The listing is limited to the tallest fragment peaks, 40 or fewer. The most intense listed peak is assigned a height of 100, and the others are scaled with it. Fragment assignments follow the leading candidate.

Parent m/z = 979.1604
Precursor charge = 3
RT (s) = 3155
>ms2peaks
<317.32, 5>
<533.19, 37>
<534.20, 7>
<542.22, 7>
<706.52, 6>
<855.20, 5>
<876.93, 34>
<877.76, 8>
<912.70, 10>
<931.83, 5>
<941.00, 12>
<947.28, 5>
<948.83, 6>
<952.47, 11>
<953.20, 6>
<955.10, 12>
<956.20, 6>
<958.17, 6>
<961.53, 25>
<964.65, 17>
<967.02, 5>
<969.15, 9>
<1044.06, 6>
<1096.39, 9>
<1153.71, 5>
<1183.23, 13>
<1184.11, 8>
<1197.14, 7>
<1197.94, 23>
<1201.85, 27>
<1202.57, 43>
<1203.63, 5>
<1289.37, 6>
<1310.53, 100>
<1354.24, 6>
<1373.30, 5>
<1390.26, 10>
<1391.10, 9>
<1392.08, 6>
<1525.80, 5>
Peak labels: y5 533.19, y5 13C 534.20, b4 542.22, y17++ 876.93, y9 955.10, y9 13C 956.20, b21++ or y22-H2O++ 1096.39, b11 1183.23, b11 13C 1184.11, y24++ 1197.94, b23++ 1202.57, b25++ 1289.37, y27++ 1310.53, y15 1525.80
Peptide matches:
1. (+229.16)-SPGAPSAGEAEARPSPSTTPLPDSSPSR, 90%
Modified residues: a TMT 6/10/11-plex tag on the N-terminus
Elemental formula: C120[13C]4H200N35[15N]O46
Calculated mass: 2934.4522 Da
Mass error: +2.4 ppm
Explained intensity: 58%
Cleavages seen: 7 of 27
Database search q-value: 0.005
Protein: NHS-like protein 1 (NHSL1, Q5SYE7)
Position in protein: 1167-1194
Protein's organism: Homo sapiens

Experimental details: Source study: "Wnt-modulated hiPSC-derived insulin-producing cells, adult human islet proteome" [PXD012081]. The specimen is from Homo sapiens. Sample conditions: run type: fraction series; material: hiPSC-derived pancreatic endocrine cells and adult pancreatic islets (mixed in TMT pool); extract: basic pH reversed-phase peptide fraction. Digestion enzyme: trypsin. MS instrument: Orbitrap Fusion | fragmentation: CID. Low-resolution MS/MS; allow 0.5 m/z on fragment masses.